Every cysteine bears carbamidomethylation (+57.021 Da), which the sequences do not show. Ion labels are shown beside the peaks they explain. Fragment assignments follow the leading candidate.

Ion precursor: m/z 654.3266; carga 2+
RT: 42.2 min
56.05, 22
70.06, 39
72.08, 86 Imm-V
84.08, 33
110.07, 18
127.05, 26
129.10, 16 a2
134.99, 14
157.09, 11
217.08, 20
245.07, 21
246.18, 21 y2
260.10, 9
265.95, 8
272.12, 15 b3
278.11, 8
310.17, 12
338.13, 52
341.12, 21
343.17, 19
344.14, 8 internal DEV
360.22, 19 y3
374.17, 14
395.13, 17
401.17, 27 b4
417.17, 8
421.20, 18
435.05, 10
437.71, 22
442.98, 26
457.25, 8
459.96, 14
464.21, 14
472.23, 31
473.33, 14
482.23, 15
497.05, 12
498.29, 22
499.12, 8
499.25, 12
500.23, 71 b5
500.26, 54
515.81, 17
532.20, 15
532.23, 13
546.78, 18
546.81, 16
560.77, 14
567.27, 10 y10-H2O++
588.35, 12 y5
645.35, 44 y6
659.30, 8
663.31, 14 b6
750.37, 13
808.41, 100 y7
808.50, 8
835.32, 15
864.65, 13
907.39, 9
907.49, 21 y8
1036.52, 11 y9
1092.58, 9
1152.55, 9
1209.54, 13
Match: VGDEVYGDINVK
Match probability: 99%
Close rivals: none in contention
Modified residues: none | Molecular formula: C57H90N14O21 | Error: -1.4 ppm | Share of listed intensity explained: 36% | Order taken from the database: V1-D3, D8-I9, V11-K12

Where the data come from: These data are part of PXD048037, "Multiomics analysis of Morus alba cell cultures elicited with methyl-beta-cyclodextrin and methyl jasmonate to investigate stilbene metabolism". This sample is of Morus alba origin. The sample: material: suspension culture cells; extract: total protein, phenol extraction, tryptic digest; time: 72 h. Proteolysis was carried out with trypsin. Mass spectrometer 6550 iFunnel Q-TOF LC/MS, fragmentation CID.